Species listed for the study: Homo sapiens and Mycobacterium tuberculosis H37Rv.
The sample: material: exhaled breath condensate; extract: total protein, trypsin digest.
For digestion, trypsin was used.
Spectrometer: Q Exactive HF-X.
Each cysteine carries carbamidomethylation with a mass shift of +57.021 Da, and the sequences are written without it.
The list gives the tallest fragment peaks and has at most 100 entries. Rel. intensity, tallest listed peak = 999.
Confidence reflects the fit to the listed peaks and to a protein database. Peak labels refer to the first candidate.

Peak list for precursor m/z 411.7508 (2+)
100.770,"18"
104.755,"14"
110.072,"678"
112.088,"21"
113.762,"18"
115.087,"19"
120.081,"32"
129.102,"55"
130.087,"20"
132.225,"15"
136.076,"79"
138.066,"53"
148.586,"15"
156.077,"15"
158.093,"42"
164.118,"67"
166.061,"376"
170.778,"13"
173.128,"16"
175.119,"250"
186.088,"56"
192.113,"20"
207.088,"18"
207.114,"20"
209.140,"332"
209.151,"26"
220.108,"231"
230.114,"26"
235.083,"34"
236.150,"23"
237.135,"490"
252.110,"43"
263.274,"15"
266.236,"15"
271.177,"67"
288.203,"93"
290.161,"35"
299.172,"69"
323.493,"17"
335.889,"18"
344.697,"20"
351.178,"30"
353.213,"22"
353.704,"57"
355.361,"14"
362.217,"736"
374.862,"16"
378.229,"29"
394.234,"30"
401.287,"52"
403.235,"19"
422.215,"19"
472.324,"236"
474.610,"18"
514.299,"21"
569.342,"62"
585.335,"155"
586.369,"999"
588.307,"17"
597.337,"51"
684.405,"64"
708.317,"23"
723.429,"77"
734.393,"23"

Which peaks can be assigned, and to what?
y1 175.12; y2 288.20; y3 401.29; y4 472.32; y5 586.37; y6 723.43; y6^2 362.22; b2 237.14; b3 351.18; b4 422.22; y1-NH3 158.09; y2-NH3 271.18; y5-NH3 569.34; y6-NH3^2 353.70; a2 209.14; p-NH3^2 403.24; internal NA 186.09; internal HN 252.11; internal NAI 299.17; immonium H 110.07; immonium R-NH3 112.09

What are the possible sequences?
VHNAIIR
Certainty: 99%
Next best: none

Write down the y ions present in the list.
y1, y2, y3, y4, y5 and y6.

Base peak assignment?
The m/z 586.369 peak is y5, meaning the last 5 residues (NAIIR), charge 1+.

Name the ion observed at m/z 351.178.
At m/z 351.178 the ion is b3, which denotes the first 3 residues (VHN), charge 1+.

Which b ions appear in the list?
b2, b3 and b4.